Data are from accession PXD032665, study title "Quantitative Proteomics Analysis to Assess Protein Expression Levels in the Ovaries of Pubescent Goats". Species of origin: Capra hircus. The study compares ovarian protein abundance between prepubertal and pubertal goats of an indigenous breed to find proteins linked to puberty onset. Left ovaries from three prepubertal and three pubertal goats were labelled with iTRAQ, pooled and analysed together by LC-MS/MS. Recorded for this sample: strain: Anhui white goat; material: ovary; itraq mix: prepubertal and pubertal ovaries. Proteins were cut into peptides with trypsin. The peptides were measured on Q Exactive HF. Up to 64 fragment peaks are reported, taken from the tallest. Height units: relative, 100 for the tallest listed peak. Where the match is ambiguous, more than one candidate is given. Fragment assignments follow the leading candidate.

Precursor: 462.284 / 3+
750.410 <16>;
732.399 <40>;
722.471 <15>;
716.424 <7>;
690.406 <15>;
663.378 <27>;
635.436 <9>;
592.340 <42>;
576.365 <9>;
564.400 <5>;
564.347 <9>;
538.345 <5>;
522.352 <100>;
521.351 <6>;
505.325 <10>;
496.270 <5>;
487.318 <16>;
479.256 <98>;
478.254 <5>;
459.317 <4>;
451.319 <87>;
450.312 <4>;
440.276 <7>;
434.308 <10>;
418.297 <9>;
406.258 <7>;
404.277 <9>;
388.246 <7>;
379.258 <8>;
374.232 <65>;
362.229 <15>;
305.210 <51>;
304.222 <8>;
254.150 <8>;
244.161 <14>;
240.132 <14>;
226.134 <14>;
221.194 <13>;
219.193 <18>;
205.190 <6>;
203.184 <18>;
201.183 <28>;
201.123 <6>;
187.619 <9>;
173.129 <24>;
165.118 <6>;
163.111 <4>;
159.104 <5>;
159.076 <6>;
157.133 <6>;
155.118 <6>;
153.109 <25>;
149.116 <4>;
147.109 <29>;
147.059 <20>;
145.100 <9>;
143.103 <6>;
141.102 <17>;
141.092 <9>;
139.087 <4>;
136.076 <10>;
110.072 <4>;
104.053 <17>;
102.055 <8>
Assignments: y1+ = 451.319, y2+ = 522.352, y3+ = 635.436, y4+ = 722.471, b1+ = 479.256, b2+ = 592.340, b3+ = 663.378, b4+ = 750.410, y2-NH3+ = 505.325, b4-H2O+ = 732.399, a2+ = 564.347, AS internal = 159.076, SI-CO internal = 173.129, SI internal = 201.123, intact tag = 305.210
Rank 1: (itraq8)-C(pam)LASIAK(itraq8) - probable
PTMs: an iTRAQ 8-plex tag on the N-terminus, propionamide on C1 and an iTRAQ 8-plex tag on K7
Chemical formula: C47[13C]14H109N15[15N]2O16S
Calculated monoisotopic mass: 1383.8369 Da
Share of listed intensity explained: 49%
Neutral mass: 1383.830 Da